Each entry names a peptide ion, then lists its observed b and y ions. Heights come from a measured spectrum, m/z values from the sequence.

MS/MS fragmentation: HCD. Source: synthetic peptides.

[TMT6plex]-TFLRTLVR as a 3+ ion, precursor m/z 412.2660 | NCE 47
175.119 100 y_1
274.187 21 y_2
322.714 1 y_5++
331.218 83 b_1
374.239 25 b_4++
379.256 3 y_6++
387.271 19 y_3
424.763 7 b_5++
452.790 4 y_7++
478.286 41 b_2
481.305 2 b_6++
488.319 23 y_4
591.370 9 b_3

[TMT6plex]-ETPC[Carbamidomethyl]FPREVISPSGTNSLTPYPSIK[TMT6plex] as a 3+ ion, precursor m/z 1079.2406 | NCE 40
337.226 5 y_4++
359.213 31 b_1
376.276 54 y_1
418.758 2 y_5++
460.260 19 b_2
489.360 20 y_2
559.287 2 b_7++
576.392 16 y_3
623.808 4 b_8++
673.342 4 b_9++
673.445 100 y_4
717.344 7 b_4
729.884 2 b_10++
773.400 7 b_11++
836.508 11 y_5
864.412 17 b_5
893.953 3 b_14++
933.561 37 y_6
944.477 6 b_15++
1001.499 19 b_16++
1034.608 7 y_7
1045.015 12 b_17++
1101.557 5 b_18++
1152.081 3 b_19++
1345.677 2 b_9
1430.723 3 b_24++
1545.793 2 b_11

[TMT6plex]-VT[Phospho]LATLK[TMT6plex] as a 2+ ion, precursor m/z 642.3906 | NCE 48
329.239 62 b_1
376.276 100 y_1
489.360 41 y_2
590.407 37 y_3
661.445 25 y_4
774.529 14 y_5

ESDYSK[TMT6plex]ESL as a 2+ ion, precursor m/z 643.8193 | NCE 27
132.102 22 y_1
217.082 23 b_2
219.134 46 y_2
332.109 23 b_3
470.235 26 b_6++
478.269 23 y_6++
578.272 35 b_8++
705.434 42 y_4
792.466 100 y_5
939.462 22 b_6

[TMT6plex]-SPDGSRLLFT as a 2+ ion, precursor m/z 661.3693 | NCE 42
120.066 3 y_1
267.134 11 y_2
317.202 59 b_1
414.255 4 b_2
415.222 34 b_6++
471.764 8 b_7++
528.306 10 b_8++
529.282 70 b_3
586.303 27 b_4
601.840 8 b_9++
649.403 4 y_5
673.335 17 b_5
736.435 3 y_6
793.457 100 y_7
829.437 2 b_6
908.484 7 y_8
1005.536 30 y_9
1055.605 2 b_8

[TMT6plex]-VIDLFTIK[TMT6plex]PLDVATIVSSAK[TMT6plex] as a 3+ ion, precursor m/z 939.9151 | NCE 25
329.239 11 b_1
376.276 15 y_1
442.323 6 b_2
447.313 11 y_2
534.345 11 y_3
557.350 27 b_3
621.377 27 y_4
670.434 7 b_4
694.950 81 b_8++
715.427 2 y_12++
720.445 28 y_5
800.018 11 b_10++
817.502 5 b_5
833.529 7 y_6
857.531 100 b_11++
894.056 19 y_13++
907.066 21 b_12++
918.550 6 b_6
934.577 29 y_7
942.584 23 b_13++
950.598 8 y_14++
993.108 21 b_14++
1001.122 8 y_15++
1005.614 12 y_8
1031.634 6 b_7
1049.650 28 b_15++
1074.656 12 y_16++
1099.184 40 b_16++
1104.683 35 y_9
1131.198 44 y_17++
1142.700 19 b_17++
1186.216 7 b_18++
1188.711 10 y_18++
1219.710 4 y_10
1221.735 10 b_19++
1245.253 20 y_19++
1332.794 8 y_11
1429.846 24 y_12

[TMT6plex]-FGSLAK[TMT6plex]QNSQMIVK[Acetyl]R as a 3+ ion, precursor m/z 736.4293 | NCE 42
175.119 100 y_1
345.224 18 y_2
377.239 24 b_1
434.260 15 b_2
444.293 19 y_3
521.292 43 b_3
531.839 23 b_6++
557.377 11 y_4
595.869 14 b_7++
634.376 26 b_4
652.890 13 b_8++
688.417 14 y_5
696.406 17 b_9++
705.413 29 b_5
751.937 14 y_10++
760.435 49 b_10++
787.456 5 y_11++
816.476 9 y_6
825.956 16 b_11++
882.498 4 b_12++
903.508 11 y_7
916.025 6 y_14++
1017.551 17 y_8
1145.609 14 y_9

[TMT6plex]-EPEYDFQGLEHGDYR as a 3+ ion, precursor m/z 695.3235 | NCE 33
175.119 6 y_1
324.148 18 y_5++
338.182 100 y_2
359.213 24 b_1
388.670 3 y_6++
445.212 2 y_7++
453.209 2 y_3
456.266 2 b_2
473.723 7 y_8++
510.231 11 y_4
537.752 1 y_9++
585.308 19 b_3
611.286 3 y_10++
647.290 14 y_5
748.371 5 b_4
776.332 9 y_6
787.870 2 b_11++
863.398 31 b_5
873.894 9 b_13++
889.416 3 y_7
946.438 14 y_8
1010.467 6 b_6
1074.496 2 y_9
1138.525 2 b_7
1195.547 3 b_8

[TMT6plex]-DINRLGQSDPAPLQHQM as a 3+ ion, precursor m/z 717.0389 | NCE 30
150.058 1 y_1
278.117 7 y_2
345.197 4 b_1
364.716 2 b_4++
415.176 20 y_3
458.281 1 b_2
513.798 1 b_7++
543.234 1 y_4
557.314 1 b_8++
614.828 100 b_9++
663.354 5 b_10++
698.873 46 b_11++
747.399 6 b_12++
753.371 4 y_6
803.941 18 b_13++
867.970 28 b_14++
921.461 4 y_8
936.500 2 b_15++
1228.648 4 b_9
1396.738 2 b_11

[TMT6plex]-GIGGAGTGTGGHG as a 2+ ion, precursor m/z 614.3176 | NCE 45
213.098 100 y_2
243.109 2 y_6++
270.120 18 y_3
287.192 48 b_1
327.141 16 y_4
400.276 29 b_2
428.189 6 y_5
457.297 20 b_3
485.210 5 y_6
514.319 41 b_4
585.356 34 b_5
586.258 2 y_7
642.377 34 b_6
643.279 2 y_8
743.425 17 b_7
800.446 18 b_8
828.359 1 y_11
901.494 9 b_9
958.516 14 b_10
1015.537 9 b_11

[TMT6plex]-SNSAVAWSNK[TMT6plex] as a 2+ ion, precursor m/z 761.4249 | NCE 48
317.202 33 b_1
376.276 43 y_1
431.245 32 b_2
518.277 73 b_3
577.351 22 y_3
589.314 100 b_4
688.383 45 b_5
759.420 33 b_6
763.430 8 y_4
834.467 6 y_5
933.536 2 y_6
945.499 4 b_7

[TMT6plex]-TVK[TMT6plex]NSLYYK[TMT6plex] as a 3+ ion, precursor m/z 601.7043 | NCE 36
331.218 22 b_1
376.276 62 y_1
394.276 23 b_3++
430.286 14 b_2
451.297 30 b_4++
494.813 42 b_5++
539.339 52 y_2
551.355 46 b_6++
632.887 34 b_7++
687.413 13 y_7++
702.402 48 y_3
714.419 12 b_8++
736.948 15 y_8++
815.486 39 y_4
902.518 100 y_5
988.619 3 b_5
1016.561 11 y_6
1101.703 5 b_6
1264.767 5 b_7

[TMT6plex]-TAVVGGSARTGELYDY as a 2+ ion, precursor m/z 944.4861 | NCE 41
182.081 6 y_1
297.108 10 y_2
331.218 76 b_1
402.255 100 b_2
460.171 1 y_3
501.323 60 b_3
514.806 4 b_9++
600.392 24 b_4
657.413 9 b_5
658.362 8 b_12++
714.435 8 b_6
714.904 2 b_13++
796.436 1 b_14++
801.467 9 b_7
853.949 4 b_15++
872.504 5 b_8
1087.505 2 y_9
1231.559 1 y_11
1288.580 4 y_12
1387.649 3 y_13